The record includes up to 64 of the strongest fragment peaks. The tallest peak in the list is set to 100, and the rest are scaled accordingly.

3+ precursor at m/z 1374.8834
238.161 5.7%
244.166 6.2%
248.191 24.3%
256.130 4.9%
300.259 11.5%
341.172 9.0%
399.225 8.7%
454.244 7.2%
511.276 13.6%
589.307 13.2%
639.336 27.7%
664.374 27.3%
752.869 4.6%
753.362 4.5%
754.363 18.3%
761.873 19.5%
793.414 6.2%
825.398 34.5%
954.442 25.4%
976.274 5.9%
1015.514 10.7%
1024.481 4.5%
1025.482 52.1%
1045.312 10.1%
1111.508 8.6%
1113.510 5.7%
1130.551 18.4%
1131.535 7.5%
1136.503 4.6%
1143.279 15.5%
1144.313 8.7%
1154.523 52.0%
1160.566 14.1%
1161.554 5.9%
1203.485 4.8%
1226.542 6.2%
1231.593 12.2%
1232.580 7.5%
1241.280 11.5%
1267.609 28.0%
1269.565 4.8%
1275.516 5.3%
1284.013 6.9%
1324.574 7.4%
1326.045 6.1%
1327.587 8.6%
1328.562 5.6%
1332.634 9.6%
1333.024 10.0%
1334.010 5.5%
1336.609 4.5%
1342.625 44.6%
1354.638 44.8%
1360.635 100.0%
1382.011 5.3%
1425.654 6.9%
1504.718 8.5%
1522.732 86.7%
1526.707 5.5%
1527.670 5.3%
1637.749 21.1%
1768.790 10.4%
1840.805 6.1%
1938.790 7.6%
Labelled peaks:
y2 +C(cam)R(+6) 341.172
y4 +GL 511.276
y5 +Q 639.336
y6 +D 754.363
y7 +A 825.398
y8 +E 954.442
y9 +A 1025.482
y10 +E 1154.523
y11 +L 1267.609
y12 +S 1354.638
y14 +PA 1522.732
y14++ 761.873
y15 +D 1637.749
y16 +M 1768.790
y24++ 1382.011
b5 589.307
b9 1015.514
b10 +D 1130.551
b11 +T 1231.593
b12 +E 1360.635
y10-H2O 1136.503
y14-H2O 1504.718
y14-H2O++ 752.869
y14-NH3++ 753.362
y24-H3PO4++ 1333.024
b10-NH3 1113.510
b12-H2O 1342.625
b14-H3PO4 1526.707
a12 1332.634
internal-PAS 256.130
ID: EAPER(+6)PSLEDTEPS(ph)DS(ph)GDEM(ox)MDPASLEAEADQGLC(cam)R(+6)
P(correct): 80%
Alternative assignments: EAPER(+6)PSLEDTEPS(ph)DS(ph)GDEMM(ox)DPASLEAEADQGLC(cam)R(+6) (15%)
Species: Homo sapiens

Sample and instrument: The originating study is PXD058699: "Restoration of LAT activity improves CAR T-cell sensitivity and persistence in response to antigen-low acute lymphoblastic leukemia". Sample: Homo sapiens. Sample details: strain: Jurkat (CD22BBz CAR clone) co-incubated with NALM6; material: cells; time: 15 min co-incubation; extract: phosphopeptides (TiO2 and Fe-NTA enrichment); fraction: high pH fraction 5. The protease here was trypsin. Mass spectrometer Q Exactive HF-X, fragmentation HCD.